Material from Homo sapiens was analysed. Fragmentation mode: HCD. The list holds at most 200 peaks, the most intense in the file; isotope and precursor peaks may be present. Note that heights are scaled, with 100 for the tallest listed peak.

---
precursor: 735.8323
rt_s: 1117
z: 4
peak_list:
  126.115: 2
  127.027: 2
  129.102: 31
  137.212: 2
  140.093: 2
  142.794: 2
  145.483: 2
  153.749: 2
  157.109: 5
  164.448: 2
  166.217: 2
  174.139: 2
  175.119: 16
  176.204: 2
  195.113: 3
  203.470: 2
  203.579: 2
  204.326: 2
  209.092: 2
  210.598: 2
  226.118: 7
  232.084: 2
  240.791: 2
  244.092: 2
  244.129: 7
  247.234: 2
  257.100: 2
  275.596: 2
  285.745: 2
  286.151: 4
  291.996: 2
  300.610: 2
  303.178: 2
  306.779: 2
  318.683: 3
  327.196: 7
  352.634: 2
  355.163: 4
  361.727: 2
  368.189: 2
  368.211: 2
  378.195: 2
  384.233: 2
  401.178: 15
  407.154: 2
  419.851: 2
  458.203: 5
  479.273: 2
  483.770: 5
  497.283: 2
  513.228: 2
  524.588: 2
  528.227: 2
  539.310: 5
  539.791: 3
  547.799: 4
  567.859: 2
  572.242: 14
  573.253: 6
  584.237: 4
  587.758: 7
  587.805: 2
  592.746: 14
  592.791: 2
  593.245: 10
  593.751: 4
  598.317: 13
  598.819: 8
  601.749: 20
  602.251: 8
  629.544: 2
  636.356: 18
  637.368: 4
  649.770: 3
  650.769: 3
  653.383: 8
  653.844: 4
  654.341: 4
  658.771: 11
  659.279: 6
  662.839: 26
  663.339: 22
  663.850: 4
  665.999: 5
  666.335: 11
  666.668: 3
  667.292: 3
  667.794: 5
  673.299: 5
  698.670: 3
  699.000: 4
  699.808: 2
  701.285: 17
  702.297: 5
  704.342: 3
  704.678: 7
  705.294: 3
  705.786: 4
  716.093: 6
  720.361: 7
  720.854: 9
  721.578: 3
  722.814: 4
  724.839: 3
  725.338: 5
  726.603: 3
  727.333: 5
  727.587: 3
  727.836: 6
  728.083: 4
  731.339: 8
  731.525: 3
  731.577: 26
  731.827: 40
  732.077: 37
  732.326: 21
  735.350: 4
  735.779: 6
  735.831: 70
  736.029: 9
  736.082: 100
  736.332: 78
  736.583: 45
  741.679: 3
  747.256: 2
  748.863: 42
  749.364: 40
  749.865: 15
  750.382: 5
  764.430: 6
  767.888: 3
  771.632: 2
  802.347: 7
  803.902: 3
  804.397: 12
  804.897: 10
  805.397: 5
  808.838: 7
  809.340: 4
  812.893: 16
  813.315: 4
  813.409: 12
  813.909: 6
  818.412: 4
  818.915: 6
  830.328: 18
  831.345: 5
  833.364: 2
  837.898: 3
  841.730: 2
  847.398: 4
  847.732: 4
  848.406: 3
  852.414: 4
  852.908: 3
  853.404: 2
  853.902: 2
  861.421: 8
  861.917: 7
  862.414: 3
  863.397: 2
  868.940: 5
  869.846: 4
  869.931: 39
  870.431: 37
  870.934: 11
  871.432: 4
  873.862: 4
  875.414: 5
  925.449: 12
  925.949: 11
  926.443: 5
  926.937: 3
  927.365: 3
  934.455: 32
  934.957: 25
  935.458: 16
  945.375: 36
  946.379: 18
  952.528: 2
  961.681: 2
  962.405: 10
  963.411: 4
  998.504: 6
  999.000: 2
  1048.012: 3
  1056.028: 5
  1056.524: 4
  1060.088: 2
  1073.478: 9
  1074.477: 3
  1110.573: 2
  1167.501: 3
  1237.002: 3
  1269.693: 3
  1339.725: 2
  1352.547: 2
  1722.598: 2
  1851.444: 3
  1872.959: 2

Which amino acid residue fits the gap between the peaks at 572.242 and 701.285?
The peaks are 129.043 apart, matching glutamate (E) with residue mass 129.043.

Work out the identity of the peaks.
y1 +R	175.12
y5	653.38
y5 2+	327.20
y8 2+ +GQQ	483.77
y9 2+ +Q	547.80
y10 2+ +T	598.32
y11 2+ +E	662.84
y12 2+ +D	720.36
y13 2+ +G	748.86
y14 2+ +Q	812.89
y17 3+ +KEN	666.00
y18 3+ +D	704.34
b2 +RE	286.15
b3 +D	401.18
b4 +G	458.20
b5 +N	572.24
b6 +E	701.29
b7 +E	830.33
b10 2+ +DKE	601.75
b11 2+ +N	658.77
y1-H2O	157.11
y4-NH3	539.31
y5-NH3	636.36
y5-NH3 2+	318.68
b7-NH3 2+	407.15
b9-H2O 2+	528.23
b10-H2O 2+	592.75
b11-H2O 2+	649.77
precursor-H2O 4+	731.34
precursor-NH3 4+	731.58
precursor 4+	735.83
int PP	195.11
int QP	226.12
int NE	244.09
int DK	244.13
int PPQR	479.27
b10-H2O 2+ iso1	593.25
b10-H2O 2+ iso2	593.75
y10 2+ iso1	598.82
b10 2+ iso1	602.25
y11 2+ iso1	663.34
y18 3+ iso1	704.68
precursor-NH3 4+ iso1	731.83
precursor-NH3 4+ iso2	732.08
precursor-NH3 4+ iso3	732.33
precursor 4+ iso1	736.08
precursor 4+ iso2	736.33
precursor 4+ iso3	736.58
y13 2+ iso1	749.36
y13 2+ iso2	749.87

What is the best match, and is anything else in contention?
REDGNEEDKENQGDETQGQQPPQRR
Assignment confidence: near certain, 99%
Runners-up: none

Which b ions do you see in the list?
b2, b3, b4, b5, b6, b7, b10 and b11.

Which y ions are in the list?
y1, y5, y8, y9, y10, y11, y12, y13, y14, y17 and y18.

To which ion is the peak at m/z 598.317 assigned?
m/z 598.317 is assigned as y10 2+, that is, the last 10 residues (TQGQQPPQRR), charge 2+.